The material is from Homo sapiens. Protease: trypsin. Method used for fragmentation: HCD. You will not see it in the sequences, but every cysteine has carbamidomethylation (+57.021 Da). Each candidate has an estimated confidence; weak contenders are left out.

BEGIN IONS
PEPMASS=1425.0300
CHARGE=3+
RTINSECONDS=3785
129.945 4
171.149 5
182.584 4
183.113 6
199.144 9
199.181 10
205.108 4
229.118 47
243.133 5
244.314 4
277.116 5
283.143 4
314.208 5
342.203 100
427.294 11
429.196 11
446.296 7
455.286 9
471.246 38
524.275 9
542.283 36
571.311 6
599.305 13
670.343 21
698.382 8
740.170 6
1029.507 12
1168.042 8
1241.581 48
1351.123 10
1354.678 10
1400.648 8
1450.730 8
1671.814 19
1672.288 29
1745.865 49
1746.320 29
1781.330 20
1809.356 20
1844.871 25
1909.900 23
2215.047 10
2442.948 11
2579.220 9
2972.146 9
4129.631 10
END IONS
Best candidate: IDLIEAGAFTNLDVVFMAHPSQENAAYLPDMAEHDVTVK picked at isotope +1, probability 90%
Mods: none | Intensity explained: 55% | Backbone bonds with an ion: 14 of 38 | Source protein: Xaa-Arg dipeptidase (PM20D2, Q8IYS1) | Protein's organism: Homo sapiens
Annotation: internal VV-CO (171.15) | internal VV (199.14) | b2 (229.12) | internal IE (243.13) | a3 (314.21) | b3 (342.20) | a4 (427.29) | y4 (446.30) | b4 (455.29) | internal DLIE (471.25) | y6 (698.38) | y9 (1029.51) | y21-NH3++ (1168.04) | y11 (1241.58) | y24++ (1351.12) | y12 (1354.68) | y25++ (1400.65) | y30++ (1671.81) | y33++ (1809.36) | y34++ (1844.87) | y20 (2215.05)